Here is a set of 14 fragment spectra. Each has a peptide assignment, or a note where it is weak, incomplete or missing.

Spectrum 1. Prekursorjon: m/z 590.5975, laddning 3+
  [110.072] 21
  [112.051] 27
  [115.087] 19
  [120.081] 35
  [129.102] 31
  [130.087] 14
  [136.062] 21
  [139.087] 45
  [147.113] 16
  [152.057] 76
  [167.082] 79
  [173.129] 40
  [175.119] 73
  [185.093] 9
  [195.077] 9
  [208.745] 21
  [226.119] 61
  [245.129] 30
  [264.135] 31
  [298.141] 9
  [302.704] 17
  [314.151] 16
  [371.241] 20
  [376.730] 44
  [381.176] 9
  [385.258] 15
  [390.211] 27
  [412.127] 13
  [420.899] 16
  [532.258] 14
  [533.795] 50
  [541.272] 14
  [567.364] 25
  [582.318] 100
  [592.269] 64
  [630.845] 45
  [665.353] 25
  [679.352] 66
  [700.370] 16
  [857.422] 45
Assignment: FPS(+79.97)PPSSAS(+79.97)PNRPLR (toss-up); FPS(+79.97)PPS(+79.97)SASPNRPLR (long shot); FPS(+79.97)PPSS(+79.97)ASPNRPLR (long shot)
Assignments under the best match: 582.318 = y11-H3PO4^2 | 175.119 = y1 | 533.795 = y10-H3PO4^2 | 630.845 = y12-H3PO4^2 | 376.730 = y6^2 | 120.081 = imm F | 245.129 = b2 | 314.151 = b3-H3PO4 | 385.258 = y3 | 412.127 = b3

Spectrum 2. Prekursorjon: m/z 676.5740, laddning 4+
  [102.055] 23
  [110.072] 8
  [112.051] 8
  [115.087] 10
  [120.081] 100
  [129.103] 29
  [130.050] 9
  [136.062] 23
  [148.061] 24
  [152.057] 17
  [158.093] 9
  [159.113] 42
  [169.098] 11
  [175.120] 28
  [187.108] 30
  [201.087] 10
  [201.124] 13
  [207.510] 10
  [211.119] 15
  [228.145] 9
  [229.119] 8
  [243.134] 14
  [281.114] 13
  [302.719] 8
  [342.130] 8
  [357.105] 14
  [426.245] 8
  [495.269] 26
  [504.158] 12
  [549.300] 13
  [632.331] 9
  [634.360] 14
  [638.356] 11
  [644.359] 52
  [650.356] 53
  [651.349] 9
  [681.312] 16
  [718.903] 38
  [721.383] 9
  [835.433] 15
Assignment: S(+79.97)GRASKPSTPATGTFAEAANATTTTAR (long shot); SGRASKPST(+79.97)PATGTFAEAANATTTTAR (long shot); SGRAS(+79.97)KPSTPATGTFAEAANATTTTAR (long shot); SGRASKPS(+79.97)TPATGTFAEAANATTTTAR (long shot)
Assignments under the best match: 120.081 = imm F | 650.356 = y6 | 175.120 = y1 | 102.055 = imm E | 681.312 = b14-H2O^2 | 835.433 = y8 | 549.300 = y5 | 721.383 = y7 | 632.331 = y6-H2O | 158.093 = y1-NH3 | 228.145 = y2-H2O

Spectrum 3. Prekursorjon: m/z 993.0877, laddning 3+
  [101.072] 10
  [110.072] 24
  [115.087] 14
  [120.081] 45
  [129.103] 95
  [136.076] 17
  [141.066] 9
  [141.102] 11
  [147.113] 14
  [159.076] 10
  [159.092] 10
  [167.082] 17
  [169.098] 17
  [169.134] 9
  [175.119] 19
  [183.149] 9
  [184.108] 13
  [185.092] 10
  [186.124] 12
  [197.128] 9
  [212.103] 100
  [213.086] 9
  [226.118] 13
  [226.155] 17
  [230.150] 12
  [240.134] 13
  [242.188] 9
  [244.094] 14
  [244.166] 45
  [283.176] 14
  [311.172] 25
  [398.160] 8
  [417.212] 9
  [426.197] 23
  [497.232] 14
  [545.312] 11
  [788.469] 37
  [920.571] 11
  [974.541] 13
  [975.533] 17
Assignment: ADPNVDADS(+79.97)DDEQLDWHADPFATKPK (toss-up)
Assignments: 129.103 = y1-H2O | 120.081 = imm F | 244.166 = y2 | 788.469 = y7 | 311.172 = internal PNV | 110.072 = imm H | 426.197 = internal DPNV | 226.155 = y2-H2O | 147.113 = y1 | 497.232 = b5 | 974.541 = y9 | 545.312 = internal PFATK | 159.092 = imm W | 159.076 = a2 | 101.072 = imm Q | 417.212 = internal PFAT | 398.160 = b4

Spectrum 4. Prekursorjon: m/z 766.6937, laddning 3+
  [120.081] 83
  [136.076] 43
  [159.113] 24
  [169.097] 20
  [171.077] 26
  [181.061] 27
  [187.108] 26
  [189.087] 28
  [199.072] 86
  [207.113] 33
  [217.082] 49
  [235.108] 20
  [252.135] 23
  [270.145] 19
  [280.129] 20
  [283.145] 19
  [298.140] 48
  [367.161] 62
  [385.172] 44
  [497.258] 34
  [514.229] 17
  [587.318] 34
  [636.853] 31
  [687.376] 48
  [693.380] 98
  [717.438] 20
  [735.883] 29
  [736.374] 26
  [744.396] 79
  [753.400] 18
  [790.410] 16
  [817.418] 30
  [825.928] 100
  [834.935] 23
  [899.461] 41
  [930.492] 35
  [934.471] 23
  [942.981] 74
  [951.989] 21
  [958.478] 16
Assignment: ESVSFYNTVSRPAS(+79.97)PVGGHRA (very likely)
Assignments: 825.928 = y16-H3PO4^2 | 693.380 = y7 | 199.072 = b2-H2O | 120.081 = imm F | 744.396 = y15-H3PO4^2 | 942.981 = y18-H3PO4^2 | 217.082 = b2 | 687.376 = y14-H3PO4^2 | 298.140 = b3-H2O | 385.172 = b4-H2O | 136.076 = imm Y | 899.461 = y17-H3PO4^2 | 930.492 = y10-H3PO4 | 497.258 = y5 | 587.318 = y12-H3PO4^2 | 207.113 = internal SF-CO | 636.853 = y13-H3PO4^2 | 189.087 = a2 | 736.374 = y14^2 | 187.108 = internal SV | 159.113 = internal SV-CO | 169.097 = internal PA | 235.108 = internal SF

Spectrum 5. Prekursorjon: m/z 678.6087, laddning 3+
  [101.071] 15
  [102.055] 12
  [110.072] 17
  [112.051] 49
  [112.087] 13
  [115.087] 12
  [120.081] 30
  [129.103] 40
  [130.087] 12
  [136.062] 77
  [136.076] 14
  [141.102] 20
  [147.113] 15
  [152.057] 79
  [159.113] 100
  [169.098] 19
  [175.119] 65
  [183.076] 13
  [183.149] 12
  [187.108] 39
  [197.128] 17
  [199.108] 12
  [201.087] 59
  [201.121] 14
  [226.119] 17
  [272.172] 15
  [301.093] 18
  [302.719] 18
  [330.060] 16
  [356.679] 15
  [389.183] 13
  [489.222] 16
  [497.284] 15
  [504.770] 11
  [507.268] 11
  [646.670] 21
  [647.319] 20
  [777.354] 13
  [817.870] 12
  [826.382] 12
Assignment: SVVS(+79.97)ASSAS(+79.97)DRDHDRER (long shot); SVVS(+79.97)AS(+79.97)SASDRDHDRER (long shot); SVVS(+79.97)ASS(+79.97)ASDRDHDRER (long shot); SVVSAS(+79.97)S(+79.97)ASDRDHDRER (long shot)
Assignments under the best match: 159.113 = a2 | 175.119 = y1 | 187.108 = b2 | 169.098 = b2-H2O | 110.072 = imm H | 356.679 = y5^2 | 112.087 = imm R-NH3 | 102.055 = imm E

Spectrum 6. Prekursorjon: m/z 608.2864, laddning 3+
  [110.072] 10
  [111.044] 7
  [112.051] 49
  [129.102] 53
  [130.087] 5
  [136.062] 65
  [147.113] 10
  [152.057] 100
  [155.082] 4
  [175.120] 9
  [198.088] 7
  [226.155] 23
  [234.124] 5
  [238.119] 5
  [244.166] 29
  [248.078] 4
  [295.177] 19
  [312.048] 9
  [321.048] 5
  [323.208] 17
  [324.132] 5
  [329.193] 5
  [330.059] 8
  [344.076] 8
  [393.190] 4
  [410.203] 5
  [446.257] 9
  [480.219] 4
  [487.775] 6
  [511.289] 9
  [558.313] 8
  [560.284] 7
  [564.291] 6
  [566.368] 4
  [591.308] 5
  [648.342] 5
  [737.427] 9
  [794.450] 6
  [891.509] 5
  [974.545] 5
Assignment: ETKS(+79.97)PKT(+79.97)PGGGGPPKPK (likely); ET(+79.97)KSPKT(+79.97)PGGGGPPKPK (long shot)
Assignments under the best match: 129.102 = y1-H2O | 244.166 = y2 | 226.155 = y2-H2O | 147.113 = y1 | 446.257 = y10^2 | 737.427 = y8 | 794.450 = y9 | 487.775 = y11-H3PO4^2 | 891.509 = y10 | 130.087 = y1-NH3 | 974.545 = y11-H3PO4 | 566.368 = y5

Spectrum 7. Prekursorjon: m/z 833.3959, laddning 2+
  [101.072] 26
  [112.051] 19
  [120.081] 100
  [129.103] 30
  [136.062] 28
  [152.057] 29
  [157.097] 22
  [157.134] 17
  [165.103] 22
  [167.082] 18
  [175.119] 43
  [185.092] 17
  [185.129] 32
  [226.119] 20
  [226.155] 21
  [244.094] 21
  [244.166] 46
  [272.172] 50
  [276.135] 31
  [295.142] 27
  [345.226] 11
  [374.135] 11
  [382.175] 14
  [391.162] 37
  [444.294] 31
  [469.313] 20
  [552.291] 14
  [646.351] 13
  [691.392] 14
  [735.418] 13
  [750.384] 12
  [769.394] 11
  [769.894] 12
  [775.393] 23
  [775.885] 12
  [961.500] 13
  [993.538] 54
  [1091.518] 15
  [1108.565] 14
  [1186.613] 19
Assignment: LAFQDPESAAS(+79.97)PKPK (likely); LAFQDPES(+79.97)AASPKPK (long shot)
Assignments under the best match: 120.081 = imm F | 993.538 = y10-H3PO4 | 244.166 = y2 | 391.162 = internal FQD | 185.129 = b2 | 129.103 = y1-H2O | 101.072 = imm Q | 226.155 = y2-H2O | 469.313 = y4 | 157.134 = a2 | 1091.518 = y10 | 1108.565 = y11-H3PO4

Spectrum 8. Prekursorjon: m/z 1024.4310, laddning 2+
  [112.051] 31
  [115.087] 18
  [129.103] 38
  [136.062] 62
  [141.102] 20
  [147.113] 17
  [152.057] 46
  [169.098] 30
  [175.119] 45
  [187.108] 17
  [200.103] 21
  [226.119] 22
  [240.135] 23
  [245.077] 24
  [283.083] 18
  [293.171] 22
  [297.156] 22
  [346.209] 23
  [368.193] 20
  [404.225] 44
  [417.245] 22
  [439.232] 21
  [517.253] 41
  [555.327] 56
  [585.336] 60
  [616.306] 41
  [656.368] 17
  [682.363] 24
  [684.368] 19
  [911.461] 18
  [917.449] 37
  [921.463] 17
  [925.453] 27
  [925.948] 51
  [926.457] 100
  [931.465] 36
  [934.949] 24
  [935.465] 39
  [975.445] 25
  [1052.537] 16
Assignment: S(+79.97)NLPQRSSS(+79.97)PFAPDTQR (likely); S(+79.97)NLPQRSS(+79.97)SPFAPDTQR (long shot); S(+79.97)NLPQRS(+79.97)SSPFAPDTQR (long shot)
Assignments under the best match: 175.119 = y1 | 404.225 = y3 | 616.306 = y5 | 931.465 = y8 | 975.445 = p-H3PO4^2 | 297.156 = b3-H3PO4

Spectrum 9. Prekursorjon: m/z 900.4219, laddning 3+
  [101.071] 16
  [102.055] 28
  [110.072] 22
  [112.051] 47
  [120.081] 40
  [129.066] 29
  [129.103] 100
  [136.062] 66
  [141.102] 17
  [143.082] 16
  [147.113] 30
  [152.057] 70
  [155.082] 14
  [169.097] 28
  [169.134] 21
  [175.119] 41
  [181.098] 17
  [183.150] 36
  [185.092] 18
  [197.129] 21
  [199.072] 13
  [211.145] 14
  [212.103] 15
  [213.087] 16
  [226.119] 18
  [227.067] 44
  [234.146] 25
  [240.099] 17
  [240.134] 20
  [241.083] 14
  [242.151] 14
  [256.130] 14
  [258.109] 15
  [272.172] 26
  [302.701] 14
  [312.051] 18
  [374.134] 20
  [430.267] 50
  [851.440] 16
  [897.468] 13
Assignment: LKELGTNATET(+79.97)PIEGEEESTTLEK (long shot); LKELGTNATETPIEGEEES(+79.97)TTLEK (long shot); LKELGTNATETPIEGEEESTT(+79.97)LEK (long shot); LKELGTNATETPIEGEEEST(+79.97)TLEK (long shot)
Assignments under the best match: 129.103 = y1-H2O | 147.113 = y1 | 102.055 = imm E | 234.146 = b4-NH3^2

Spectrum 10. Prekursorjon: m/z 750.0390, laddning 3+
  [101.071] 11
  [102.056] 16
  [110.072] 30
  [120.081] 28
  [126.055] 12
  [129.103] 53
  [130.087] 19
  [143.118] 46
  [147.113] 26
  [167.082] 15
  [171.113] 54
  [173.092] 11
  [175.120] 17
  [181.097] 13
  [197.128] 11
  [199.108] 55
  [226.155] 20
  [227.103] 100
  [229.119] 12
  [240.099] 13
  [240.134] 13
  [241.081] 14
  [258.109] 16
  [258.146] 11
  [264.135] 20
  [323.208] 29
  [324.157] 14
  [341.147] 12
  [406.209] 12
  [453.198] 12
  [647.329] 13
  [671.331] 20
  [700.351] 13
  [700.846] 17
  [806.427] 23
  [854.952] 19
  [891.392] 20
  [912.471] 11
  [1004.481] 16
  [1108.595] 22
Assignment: VATTS(+79.97)PPPHATPVLQHQQMK (likely); VATT(+79.97)SPPPHATPVLQHQQMK (long shot); VAT(+79.97)TSPPPHATPVLQHQQMK (long shot)
Assignments under the best match: 171.113 = b2 | 129.103 = y1-H2O | 143.118 = a2 | 110.072 = imm H | 147.113 = y1 | 806.427 = y14^2 | 1108.595 = y9 | 671.331 = y5 | 854.952 = y15^2 | 130.087 = y1-NH3 | 406.209 = y3 | 101.071 = imm Q | 912.471 = y7

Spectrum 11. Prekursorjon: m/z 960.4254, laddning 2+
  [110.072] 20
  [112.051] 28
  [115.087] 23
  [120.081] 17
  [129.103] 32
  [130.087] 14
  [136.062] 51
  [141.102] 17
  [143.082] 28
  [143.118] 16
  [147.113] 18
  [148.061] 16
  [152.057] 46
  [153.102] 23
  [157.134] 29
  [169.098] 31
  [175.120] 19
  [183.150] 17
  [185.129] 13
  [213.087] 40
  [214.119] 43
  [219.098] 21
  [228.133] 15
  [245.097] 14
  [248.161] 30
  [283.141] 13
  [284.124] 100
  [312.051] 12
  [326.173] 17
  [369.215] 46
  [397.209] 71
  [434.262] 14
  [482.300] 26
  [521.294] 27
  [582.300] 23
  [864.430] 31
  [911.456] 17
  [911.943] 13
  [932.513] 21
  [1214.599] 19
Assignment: IPDAIS(+79.97)GSS(+79.97)PTNVSSVTK (toss-up); IPDAIS(+79.97)GS(+79.97)SPTNVSSVTK (long shot); IPDAISGS(+79.97)S(+79.97)PTNVSSVTK (long shot)
Assignments under the best match: 284.124 = internal PDA | 397.209 = b4 | 369.215 = a4 | 129.103 = y1-H2O | 248.161 = y2 | 521.294 = y5 | 932.513 = y9 | 147.113 = y1 | 326.173 = b3 | 183.150 = a2 | 434.262 = y4 | 130.087 = y1-NH3

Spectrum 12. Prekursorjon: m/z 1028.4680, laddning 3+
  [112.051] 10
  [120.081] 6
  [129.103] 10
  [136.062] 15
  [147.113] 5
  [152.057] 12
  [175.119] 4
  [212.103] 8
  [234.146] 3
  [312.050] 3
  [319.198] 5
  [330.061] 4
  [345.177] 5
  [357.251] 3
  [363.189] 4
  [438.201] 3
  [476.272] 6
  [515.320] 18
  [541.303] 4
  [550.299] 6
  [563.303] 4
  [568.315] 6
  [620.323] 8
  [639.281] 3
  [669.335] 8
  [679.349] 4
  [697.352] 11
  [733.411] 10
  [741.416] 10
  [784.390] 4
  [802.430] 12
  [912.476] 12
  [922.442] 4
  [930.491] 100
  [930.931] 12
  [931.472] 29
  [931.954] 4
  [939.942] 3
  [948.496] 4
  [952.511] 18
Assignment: none found

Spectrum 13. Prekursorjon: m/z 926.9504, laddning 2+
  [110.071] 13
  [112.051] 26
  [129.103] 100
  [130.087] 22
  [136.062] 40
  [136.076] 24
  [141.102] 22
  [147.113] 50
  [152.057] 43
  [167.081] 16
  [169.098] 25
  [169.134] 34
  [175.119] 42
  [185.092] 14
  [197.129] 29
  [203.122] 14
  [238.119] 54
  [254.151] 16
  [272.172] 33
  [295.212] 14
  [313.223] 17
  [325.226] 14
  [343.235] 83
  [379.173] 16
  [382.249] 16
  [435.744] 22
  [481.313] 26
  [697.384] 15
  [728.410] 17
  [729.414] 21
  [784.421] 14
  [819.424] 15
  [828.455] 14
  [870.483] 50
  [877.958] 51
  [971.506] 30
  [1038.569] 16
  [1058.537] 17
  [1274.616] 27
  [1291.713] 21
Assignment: KALS(+79.97)VSESPAEETTPVK (very likely)
Assignments: 129.103 = y1-H2O | 343.235 = y3 | 877.958 = p-H3PO4^2 | 147.113 = y1 | 971.506 = y9 | 1274.616 = y12 | 481.313 = b5-H3PO4 | 130.087 = y1-NH3 | 1058.537 = y10 | 313.223 = b3 | 382.249 = b4-H3PO4 | 697.384 = b7-H3PO4 | 295.212 = b3-H2O | 325.226 = y3-H2O | 784.421 = b8-H3PO4

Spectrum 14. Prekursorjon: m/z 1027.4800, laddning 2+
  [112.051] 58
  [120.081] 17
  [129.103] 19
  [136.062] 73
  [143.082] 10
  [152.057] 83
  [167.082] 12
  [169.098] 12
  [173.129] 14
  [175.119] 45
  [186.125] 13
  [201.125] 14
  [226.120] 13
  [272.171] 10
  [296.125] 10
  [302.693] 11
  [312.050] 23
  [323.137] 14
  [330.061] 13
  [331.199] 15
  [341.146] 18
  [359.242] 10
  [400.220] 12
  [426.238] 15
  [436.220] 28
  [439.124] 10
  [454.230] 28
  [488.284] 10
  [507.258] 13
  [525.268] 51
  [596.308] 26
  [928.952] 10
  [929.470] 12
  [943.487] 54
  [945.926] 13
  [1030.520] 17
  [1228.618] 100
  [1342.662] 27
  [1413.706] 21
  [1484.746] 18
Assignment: TS(+79.97)TSIAANPTSPQTEEAIR (long shot); TSTS(+79.97)IAANPTSPQTEEAIR (long shot); T(+79.97)STSIAANPTSPQTEEAIR (long shot); TST(+79.97)SIAANPTSPQTEEAIR (long shot)
Assignments under the best match: 1228.618 = y11 | 943.487 = y8 | 175.119 = y1 | 1342.662 = y12 | 1413.706 = y13 | 1484.746 = y14 | 1030.520 = y9 | 359.242 = y3 | 488.284 = y4 | 439.124 = b4-H2O

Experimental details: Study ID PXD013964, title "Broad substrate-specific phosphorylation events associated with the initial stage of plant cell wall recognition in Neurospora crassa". The biological source of the sample is Neurospora crassa. Proteolytic enzyme: trypsin. The instrument in this experiment was Q Exactive.